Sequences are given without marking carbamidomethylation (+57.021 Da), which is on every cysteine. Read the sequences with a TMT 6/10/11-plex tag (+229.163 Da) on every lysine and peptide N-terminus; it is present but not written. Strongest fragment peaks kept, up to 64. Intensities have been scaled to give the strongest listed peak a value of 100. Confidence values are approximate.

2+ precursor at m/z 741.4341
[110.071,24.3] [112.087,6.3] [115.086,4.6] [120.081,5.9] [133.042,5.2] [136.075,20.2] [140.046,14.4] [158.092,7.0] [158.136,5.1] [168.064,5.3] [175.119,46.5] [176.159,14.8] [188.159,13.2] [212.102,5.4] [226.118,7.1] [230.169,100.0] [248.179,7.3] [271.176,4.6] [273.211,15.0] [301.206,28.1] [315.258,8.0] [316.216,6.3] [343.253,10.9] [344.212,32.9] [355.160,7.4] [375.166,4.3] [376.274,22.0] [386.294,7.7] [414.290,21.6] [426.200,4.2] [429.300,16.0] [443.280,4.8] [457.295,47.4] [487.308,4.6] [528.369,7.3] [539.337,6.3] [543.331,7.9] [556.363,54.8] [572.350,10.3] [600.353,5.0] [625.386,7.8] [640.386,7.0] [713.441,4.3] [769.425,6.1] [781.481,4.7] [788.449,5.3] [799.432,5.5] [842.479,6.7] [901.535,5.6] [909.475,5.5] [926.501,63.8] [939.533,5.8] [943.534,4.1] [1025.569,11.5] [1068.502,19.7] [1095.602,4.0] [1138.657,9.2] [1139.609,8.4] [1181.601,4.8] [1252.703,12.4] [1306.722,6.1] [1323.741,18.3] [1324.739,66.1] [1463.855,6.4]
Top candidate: NLVPQEANVLR (prob. 0.99)
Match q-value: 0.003
Taxon: Nematostella vectensis
Precursor neutral mass: 1480.854 Da
Peak assignments:
[110.071,24.3] [unknown] [112.087,6.3] [Imm-R-NH3] [115.086,4.6] [unknown] [120.081,5.9] [unknown] [133.042,5.2] [unknown] [136.075,20.2] [unknown] [140.046,14.4] [unknown] [158.092,7.0] [y_1-NH3] [158.136,5.1] [unknown] [168.064,5.3] [unknown] [175.119,46.5] [y_1] [176.159,14.8] [unknown] [188.159,13.2] [unknown] [212.102,5.4] [unknown] [226.118,7.1] [unknown] [230.169,100.0] [whole tag] [248.179,7.3] [unknown] [271.176,4.6] [y_2-NH3] [273.211,15.0] [unknown] [301.206,28.1] [unknown] [315.258,8.0] [unknown] [316.216,6.3] [a_1] [343.253,10.9] [unknown] [344.212,32.9] [b_1] [355.160,7.4] [int. PQE] [375.166,4.3] [unknown] [376.274,22.0] [unknown] [386.294,7.7] [unknown] [414.290,21.6] [unknown] [426.200,4.2] [int. PQEA] [429.300,16.0] [a_2] [443.280,4.8] [unknown] [457.295,47.4] [b_2] [487.308,4.6] [unknown] [528.369,7.3] [a_3] [539.337,6.3] [b_3-NH3] [543.331,7.9] [unknown] [556.363,54.8] [b_3] [572.350,10.3] [y_5] [600.353,5.0] [unknown] [625.386,7.8] [unknown] [640.386,7.0] [unknown] [713.441,4.3] [unknown] [769.425,6.1] [unknown] [781.481,4.7] [b_5] [788.449,5.3] [unknown] [799.432,5.5] [unknown] [842.479,6.7] [unknown] [901.535,5.6] [unknown] [909.475,5.5] [y_8-NH3] [926.501,63.8] [y_8] [939.533,5.8] [unknown] [943.534,4.1] [unknown] [1025.569,11.5] [y_9] [1068.502,19.7] [unknown] [1095.602,4.0] [b_8] [1138.657,9.2] [y_10] [1139.609,8.4] [unknown] [1181.601,4.8] [unknown] [1252.703,12.4] [unknown] [1306.722,6.1] [unknown] [1323.741,18.3] [unknown] [1324.739,66.1] [unknown] [1463.855,6.4] [unknown]

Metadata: The sample originates from Nematostella vectensis. Sample conditions: material: decellularized mesoglea (extracellular matrix). Proteins were proteolysed with trypsin. MS instrument: Q Exactive.